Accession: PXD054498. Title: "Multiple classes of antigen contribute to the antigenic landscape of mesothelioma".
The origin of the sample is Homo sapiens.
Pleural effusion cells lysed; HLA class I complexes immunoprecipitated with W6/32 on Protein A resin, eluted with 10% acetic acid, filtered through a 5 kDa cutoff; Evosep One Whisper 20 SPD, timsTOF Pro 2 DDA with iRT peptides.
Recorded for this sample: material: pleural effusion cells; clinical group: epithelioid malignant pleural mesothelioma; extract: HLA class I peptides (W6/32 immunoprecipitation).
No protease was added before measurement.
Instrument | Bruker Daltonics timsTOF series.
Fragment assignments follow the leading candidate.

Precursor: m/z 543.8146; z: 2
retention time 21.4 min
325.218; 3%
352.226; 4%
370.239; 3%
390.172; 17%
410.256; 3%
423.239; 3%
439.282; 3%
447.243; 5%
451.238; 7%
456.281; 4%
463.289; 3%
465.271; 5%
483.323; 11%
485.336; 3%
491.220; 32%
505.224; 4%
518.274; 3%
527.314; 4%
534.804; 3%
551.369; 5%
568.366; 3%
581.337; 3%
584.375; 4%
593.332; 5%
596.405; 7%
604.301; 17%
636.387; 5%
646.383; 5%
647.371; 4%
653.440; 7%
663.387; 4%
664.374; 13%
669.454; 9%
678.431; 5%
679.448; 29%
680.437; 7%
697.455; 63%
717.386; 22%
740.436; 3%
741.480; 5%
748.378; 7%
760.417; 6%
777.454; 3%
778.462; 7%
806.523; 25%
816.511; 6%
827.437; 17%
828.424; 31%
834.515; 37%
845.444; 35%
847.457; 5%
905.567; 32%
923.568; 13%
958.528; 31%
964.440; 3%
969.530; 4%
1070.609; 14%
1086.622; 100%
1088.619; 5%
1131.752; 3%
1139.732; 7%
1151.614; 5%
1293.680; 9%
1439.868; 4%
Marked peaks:
390.172  y3 +HAY
491.220  y4 +T
604.301  y5 +I
717.386  y6 +L
845.444  y7 +Q
958.528  y8 +L
370.239  b3 +KLQ
483.323  b4 +L
596.405  b5 +I
697.455  b6 +T
834.515  b7 +H
905.567  b8 +A
827.437  y7-H2O
828.424  y7-NH3
352.226  b3-H2O
679.448  b6-H2O
680.437  b6-NH3
816.511  b7-H2O
669.454  a6
806.523  a7
534.804  prec-H2O(2+)
1086.622  prec
456.281  internal QLIT
465.271  internal LITH
Putative peptide: KLQLITHAY
Reliability: high, 99%
Mods: none
Formula: C51H83N13O13
Precursor error: -8.0 ppm
Explained intensity: 72%
Bond coverage: 8 of 8
Source protein: Late secretory pathway protein AVL9 homolog (AVL9, Q8NBF6)
Protein positions: 133-141
Order taken from the database: none